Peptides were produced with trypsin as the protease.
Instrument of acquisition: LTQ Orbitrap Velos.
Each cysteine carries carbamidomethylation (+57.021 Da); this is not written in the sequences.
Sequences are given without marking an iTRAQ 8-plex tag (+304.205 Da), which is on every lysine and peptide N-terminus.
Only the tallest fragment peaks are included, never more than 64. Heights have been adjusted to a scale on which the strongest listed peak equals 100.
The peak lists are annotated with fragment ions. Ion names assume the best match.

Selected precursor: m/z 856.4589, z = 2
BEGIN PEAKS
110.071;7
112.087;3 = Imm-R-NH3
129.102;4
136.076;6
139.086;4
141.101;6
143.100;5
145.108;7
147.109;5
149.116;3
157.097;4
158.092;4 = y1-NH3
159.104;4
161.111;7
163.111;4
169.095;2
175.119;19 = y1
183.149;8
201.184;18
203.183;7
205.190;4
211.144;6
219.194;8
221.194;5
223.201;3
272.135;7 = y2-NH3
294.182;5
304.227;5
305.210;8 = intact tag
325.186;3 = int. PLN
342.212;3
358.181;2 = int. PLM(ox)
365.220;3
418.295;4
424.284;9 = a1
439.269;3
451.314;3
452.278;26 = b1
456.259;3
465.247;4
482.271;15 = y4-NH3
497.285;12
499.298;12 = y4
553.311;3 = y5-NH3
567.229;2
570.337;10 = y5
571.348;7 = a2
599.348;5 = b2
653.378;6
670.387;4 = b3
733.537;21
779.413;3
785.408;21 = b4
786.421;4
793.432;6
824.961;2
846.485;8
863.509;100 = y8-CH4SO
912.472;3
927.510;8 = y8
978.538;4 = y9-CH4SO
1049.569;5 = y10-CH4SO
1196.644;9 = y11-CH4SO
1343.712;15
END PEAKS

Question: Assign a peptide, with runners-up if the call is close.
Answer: FFADPLM(ox)APLNR (almost certain)

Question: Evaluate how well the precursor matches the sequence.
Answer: Using the theoretical m/z of 856.4608, one obtains an error of -2.2 ppm.

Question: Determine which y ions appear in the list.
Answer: y1, y4, y5 and y8.

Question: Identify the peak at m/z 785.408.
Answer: At m/z 785.408 the ion is b4, which denotes the first 4 residues (FFAD), charge 1+.

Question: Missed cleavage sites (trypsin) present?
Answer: No.